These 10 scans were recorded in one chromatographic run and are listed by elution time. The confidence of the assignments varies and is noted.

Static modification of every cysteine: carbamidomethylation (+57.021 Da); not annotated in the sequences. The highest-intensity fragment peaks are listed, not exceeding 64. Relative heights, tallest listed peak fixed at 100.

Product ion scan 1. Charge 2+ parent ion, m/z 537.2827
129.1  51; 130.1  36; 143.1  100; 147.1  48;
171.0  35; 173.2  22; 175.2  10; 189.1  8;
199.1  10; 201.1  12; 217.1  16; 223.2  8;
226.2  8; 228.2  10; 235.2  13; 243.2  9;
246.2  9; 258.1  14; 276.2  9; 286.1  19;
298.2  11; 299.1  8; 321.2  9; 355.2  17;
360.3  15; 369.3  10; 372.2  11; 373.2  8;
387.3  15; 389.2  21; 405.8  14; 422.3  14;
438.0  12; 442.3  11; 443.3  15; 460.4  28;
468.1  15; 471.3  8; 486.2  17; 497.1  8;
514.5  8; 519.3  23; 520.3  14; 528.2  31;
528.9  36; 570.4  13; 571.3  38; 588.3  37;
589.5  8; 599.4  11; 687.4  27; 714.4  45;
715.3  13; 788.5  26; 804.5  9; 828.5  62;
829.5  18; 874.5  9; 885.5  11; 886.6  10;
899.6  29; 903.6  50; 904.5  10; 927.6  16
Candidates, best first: {"GLDTVQANQK": "99%"}
Intensity explained: 47%
Order not fixed by the main ion series: G1-L2, N8-Q9
Peak annotations: 147.1 (y1), 389.2 (y3), 460.4 (y4), 588.3 (y5), 687.4 (y6), 788.5 (y7), 903.6 (y8), 171.0 (b2), 286.1 (b3), 387.3 (b4), 486.2 (b5), 927.6 (b9), 129.1 (y1-H2O), 372.2 (y3-NH3), 442.3 (y4-H2O), 369.3 (b4-H2O), 143.1 (a2), 258.1 (a3 or y2-NH3), 443.3 (y4-NH3 or y8-H2O^2), 528.2 (precursor-H2O^2), 589.5 (y5 isotope), 904.5 (y8 isotope)

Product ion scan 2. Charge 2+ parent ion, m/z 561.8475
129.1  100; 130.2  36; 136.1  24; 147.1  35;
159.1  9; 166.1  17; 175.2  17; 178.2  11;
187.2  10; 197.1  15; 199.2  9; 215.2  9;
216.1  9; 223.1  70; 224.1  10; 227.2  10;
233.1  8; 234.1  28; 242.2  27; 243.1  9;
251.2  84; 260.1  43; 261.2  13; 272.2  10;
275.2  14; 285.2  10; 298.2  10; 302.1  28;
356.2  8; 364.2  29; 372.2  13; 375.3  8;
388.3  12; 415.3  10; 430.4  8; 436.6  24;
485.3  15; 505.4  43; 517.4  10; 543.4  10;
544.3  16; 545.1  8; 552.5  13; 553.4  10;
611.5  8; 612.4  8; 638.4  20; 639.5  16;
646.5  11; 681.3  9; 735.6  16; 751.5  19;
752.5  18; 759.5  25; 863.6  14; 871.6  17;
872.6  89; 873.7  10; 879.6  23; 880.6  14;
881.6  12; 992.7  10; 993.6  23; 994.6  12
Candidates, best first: {"LHLIEELKK": "80%", "LHLLEELKK": "20%"}
The sequence fits with Ile and with Leu.
Peak annotations (best match): 147.1 (y1), 275.2 (y2), 388.3 (y3), 517.4 (y4), 646.5 (y5), 759.5 (y6), 872.6 (y7), 505.4 (y8^2), 251.2 (b2), 364.2 (b3), 129.1 (y1-H2O), 233.1 (b2-H2O), 223.1 (a2), 873.7 (y7 isotope)

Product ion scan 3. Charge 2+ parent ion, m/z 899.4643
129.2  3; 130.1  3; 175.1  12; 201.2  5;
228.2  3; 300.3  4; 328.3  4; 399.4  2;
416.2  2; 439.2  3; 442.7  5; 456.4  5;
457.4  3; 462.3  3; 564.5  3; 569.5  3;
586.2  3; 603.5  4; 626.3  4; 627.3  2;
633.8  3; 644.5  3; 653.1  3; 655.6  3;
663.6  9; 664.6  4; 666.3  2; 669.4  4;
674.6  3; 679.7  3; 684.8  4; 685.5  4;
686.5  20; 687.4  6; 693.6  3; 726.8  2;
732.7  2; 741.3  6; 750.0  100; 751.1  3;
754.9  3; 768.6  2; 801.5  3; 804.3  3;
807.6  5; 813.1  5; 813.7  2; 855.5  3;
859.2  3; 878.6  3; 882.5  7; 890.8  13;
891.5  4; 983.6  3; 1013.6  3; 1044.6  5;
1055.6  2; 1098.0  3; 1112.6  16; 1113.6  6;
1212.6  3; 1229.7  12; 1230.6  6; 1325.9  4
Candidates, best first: {"IADLRGQNEDQNVGIR": "99%"}
Intensity explained: 58%
Order not fixed by the main ion series: I1-D3, N8-E9, Q11-I15
Peak annotations: 175.1 (y1), 686.5 (y6), 801.5 (y7), 1044.6 (y9), 1229.7 (y11), 693.6 (y12^2), 750.0 (y13^2), 300.3 (b3), 569.5 (b5), 626.3 (b6), 1112.6 (b10), 328.3 (y3-NH3), 669.4 (y6-NH3), 890.8 (precursor-H2O^2), 687.4 (y6 isotope), 1113.6 (b10 isotope), 1230.6 (y11 isotope)

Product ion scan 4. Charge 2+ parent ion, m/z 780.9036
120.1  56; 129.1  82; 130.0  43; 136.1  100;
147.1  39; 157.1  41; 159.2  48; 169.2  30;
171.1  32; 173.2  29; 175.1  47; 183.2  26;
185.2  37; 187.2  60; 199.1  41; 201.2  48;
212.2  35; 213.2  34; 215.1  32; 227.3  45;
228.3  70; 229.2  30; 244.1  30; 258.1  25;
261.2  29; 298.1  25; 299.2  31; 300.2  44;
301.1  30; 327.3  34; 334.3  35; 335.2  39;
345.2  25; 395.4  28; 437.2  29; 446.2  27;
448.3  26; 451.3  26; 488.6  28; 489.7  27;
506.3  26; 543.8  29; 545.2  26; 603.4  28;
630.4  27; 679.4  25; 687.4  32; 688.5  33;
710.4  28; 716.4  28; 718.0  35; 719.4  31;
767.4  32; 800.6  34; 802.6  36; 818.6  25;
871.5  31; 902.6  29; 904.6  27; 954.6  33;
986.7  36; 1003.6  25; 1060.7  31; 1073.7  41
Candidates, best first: {"VQM(+15.99)LSDAGINIVER": "90%"}
Intensity explained: 14%
Order not fixed by the main ion series: V1-Q2, M3-L4, N10-E13
Peak annotations: 175.1 (y1), 630.4 (y5), 800.6 (y7), 871.5 (y8), 986.7 (y9), 1073.7 (y10), 228.3 (b2), 818.6 (b8)

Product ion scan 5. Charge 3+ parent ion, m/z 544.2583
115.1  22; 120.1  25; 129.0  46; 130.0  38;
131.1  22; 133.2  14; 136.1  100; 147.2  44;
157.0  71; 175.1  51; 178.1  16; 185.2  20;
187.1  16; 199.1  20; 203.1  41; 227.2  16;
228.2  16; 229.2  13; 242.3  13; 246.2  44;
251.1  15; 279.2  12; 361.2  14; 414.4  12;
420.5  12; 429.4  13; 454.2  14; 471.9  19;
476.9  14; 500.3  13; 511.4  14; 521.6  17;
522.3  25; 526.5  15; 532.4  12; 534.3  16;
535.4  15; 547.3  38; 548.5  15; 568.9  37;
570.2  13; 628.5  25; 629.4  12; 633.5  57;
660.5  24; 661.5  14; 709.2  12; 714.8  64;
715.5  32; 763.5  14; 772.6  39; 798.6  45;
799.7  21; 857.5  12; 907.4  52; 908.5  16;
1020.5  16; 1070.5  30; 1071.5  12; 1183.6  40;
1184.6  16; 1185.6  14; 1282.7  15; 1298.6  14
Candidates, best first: {"SDYEDRIDDYIVK": "99%"}
Intensity explained: 38%
Order not fixed by the main ion series: R6-D9, Y10-I11
Peak annotations: 147.2 (y1), 246.2 (y2), 522.3 (y4), 511.4 (y8^2), 568.9 (y9^2), 633.5 (y10^2), 714.8 (y11^2), 772.6 (y12^2), 203.1 (b2), 129.0 (y1-H2O), 228.2 (y2-H2O), 763.5 (y12-H2O^2), 185.2 (b2-H2O), 175.1 (a2), 136.1 (Imm-Y)

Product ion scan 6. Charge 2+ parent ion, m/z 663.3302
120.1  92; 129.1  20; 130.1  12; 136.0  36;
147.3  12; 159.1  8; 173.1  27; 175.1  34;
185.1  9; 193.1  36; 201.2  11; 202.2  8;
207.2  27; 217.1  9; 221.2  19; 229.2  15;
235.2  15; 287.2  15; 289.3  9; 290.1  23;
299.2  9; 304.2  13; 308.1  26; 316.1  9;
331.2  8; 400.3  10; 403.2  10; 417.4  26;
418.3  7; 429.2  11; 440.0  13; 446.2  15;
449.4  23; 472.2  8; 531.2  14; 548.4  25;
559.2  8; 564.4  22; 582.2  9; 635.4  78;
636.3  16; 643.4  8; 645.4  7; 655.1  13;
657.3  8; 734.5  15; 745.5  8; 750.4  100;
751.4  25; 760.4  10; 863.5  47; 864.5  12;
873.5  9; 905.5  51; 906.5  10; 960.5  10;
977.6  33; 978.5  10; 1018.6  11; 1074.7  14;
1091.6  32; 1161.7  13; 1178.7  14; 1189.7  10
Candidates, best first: {"FSNNLDAFIER": "99%"}
Intensity explained: 48%
Order not fixed by the main ion series: none
Peak annotations: 175.1 (y1), 304.2 (y2), 417.4 (y3), 564.4 (y4), 635.4 (y5), 750.4 (y6), 863.5 (y7), 977.6 (y8), 1091.6 (y9), 1178.7 (y10), 235.2 (b2), 287.2 (y2-NH3), 400.3 (y3-NH3), 960.5 (y8-NH3), 217.1 (b2-H2O), 331.2 (b3-H2O), 446.2 (b4-NH3), 559.2 (b5-NH3), 207.2 (a2), 548.4 (a5), 418.3 (y3 isotope), 636.3 (y5 isotope), 751.4 (y6 isotope), 864.5 (y7 isotope), 978.5 (y8 isotope)

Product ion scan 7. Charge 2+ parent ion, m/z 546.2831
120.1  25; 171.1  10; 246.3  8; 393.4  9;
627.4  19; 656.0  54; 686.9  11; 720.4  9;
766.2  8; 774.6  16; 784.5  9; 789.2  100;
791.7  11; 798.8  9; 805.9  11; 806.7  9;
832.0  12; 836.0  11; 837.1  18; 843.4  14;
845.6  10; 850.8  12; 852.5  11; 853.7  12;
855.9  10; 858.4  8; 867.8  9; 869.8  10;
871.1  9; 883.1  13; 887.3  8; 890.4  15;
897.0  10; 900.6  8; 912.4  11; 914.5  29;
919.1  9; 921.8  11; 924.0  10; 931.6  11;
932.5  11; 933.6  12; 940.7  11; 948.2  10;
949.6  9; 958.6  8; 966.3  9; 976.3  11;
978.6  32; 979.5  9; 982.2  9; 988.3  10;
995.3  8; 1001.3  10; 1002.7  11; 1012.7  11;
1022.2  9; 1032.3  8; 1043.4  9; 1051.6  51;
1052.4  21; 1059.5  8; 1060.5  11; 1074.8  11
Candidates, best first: {"IGFM(+15.99)SFFVK": "90%"}
Intensity explained: 13%
Order not fixed by the main ion series: G2-F3, S5-F6, V8-K9
Peak annotations: 246.3 (y2), 393.4 (y3), 627.4 (y5), 774.6 (y6), 978.6 (y8), 120.1 (Imm-F), 979.5 (y8 isotope)

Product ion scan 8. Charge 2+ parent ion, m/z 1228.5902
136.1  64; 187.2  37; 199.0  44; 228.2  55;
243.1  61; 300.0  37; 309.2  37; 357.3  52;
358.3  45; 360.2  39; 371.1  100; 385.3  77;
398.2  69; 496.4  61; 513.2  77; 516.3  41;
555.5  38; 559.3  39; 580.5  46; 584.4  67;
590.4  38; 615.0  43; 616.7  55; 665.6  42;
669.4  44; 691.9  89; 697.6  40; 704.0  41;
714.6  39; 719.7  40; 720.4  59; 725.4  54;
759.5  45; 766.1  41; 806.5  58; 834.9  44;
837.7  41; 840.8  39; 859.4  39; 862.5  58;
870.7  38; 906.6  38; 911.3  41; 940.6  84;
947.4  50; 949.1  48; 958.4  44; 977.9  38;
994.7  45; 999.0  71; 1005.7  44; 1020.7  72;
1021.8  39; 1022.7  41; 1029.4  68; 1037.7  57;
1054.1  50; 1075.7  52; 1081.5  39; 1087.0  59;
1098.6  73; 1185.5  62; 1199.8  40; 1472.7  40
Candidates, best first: {"FIHDAISEASWNDVELEDPIR": "90%"}
Intensity explained: 17%
Order not fixed by the main ion series: F1-I2, S7-A9, S10-W11, N12-D18, P19-R21
Peak annotations: 385.3 (y3), 1199.8 (y10), 1472.7 (y12), 1098.6 (y19^2), 398.2 (b3), 513.2 (b4), 584.4 (b5), 697.6 (b6), 243.1 (b2-H2O)

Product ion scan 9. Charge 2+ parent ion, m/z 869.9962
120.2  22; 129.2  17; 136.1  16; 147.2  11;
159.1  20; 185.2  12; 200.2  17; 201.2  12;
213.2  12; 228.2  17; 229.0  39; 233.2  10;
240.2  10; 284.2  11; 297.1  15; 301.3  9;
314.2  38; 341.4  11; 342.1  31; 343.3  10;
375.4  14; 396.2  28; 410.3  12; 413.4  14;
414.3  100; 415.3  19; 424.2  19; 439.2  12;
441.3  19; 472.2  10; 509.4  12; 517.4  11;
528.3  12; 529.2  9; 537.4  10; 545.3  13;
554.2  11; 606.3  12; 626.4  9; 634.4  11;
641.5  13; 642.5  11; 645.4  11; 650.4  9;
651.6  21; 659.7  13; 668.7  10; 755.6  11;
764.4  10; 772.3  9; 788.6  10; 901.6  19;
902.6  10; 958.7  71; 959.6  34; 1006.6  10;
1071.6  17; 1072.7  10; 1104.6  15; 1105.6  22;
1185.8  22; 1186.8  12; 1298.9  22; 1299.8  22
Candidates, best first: {"LDLVLSKLFREYSR": "90%"}
Intensity explained: 24%
Order not fixed by the main ion series: L1-D2, L5-S6, K7-R10, E11-R14
Peak annotations: 554.2 (y4), 1298.9 (y10), 229.0 (b2), 342.1 (b3), 441.3 (b4), 641.5 (b6), 314.2 (a3), 413.4 (a4), 1185.8 (b10 or y9), 120.2 (Imm-F), 136.1 (Imm-Y), 1299.8 (y10 isotope)

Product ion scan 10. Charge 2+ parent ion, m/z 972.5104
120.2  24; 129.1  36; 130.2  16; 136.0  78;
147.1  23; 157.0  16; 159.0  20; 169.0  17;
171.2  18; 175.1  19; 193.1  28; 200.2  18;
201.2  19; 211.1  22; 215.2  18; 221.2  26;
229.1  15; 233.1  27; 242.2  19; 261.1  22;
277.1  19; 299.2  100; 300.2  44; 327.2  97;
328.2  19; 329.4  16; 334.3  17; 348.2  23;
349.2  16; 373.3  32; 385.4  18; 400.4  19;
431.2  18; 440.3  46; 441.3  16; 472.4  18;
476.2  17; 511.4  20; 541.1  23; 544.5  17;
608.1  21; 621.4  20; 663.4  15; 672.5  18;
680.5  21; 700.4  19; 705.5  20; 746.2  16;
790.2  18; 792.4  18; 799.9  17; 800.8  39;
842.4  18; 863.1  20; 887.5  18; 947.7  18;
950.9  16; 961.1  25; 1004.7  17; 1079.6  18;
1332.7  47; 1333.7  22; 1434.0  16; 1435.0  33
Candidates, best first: {"YYLATGGGDVFQAEVLLK": "99%"}
Intensity explained: 37%
Order not fixed by the main ion series: G6-V10, F11-Q12, A13-E14
Peak annotations: 147.1 (y1), 373.3 (y3), 472.4 (y4), 672.5 (y6), 947.7 (y8), 1332.7 (y13), 1434.0 (y14), 327.2 (b2), 440.3 (b3), 511.4 (b4), 129.1 (y1-H2O), 242.2 (y2-H2O), 299.2 (a2), 800.8 (y7 or y16-H2O^2), 120.2 (Imm-F), 441.3 (b3 isotope), 1333.7 (y13 isotope)

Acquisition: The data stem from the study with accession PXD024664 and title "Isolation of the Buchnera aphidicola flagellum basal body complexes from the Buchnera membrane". The sample was sourced from Buchnera aphidicola str. APS (Acyrthosiphon pisum). Buchnera cells isolated from pea aphids, lysed (lysozyme, EDTA, Triton, DNase), pH 10, 5000g spins, 30,000g pellet in TET buffer; SDS-PAGE bands excised; C18 nanoLC-MS/MS on Orbitrap Fusion, HCD; SEQUEST/Proteome Discoverer. Sample details: strain: APS (symbiont of Acyrthosiphon pisum); material: Buchnera cells isolated from pea aphids; host: Acyrthosiphon pisum line LSR1, 4th instar. Digest: trypsin. Recorded on Orbitrap Fusion. The fragment scans are low resolution (about ±0.5 m/z).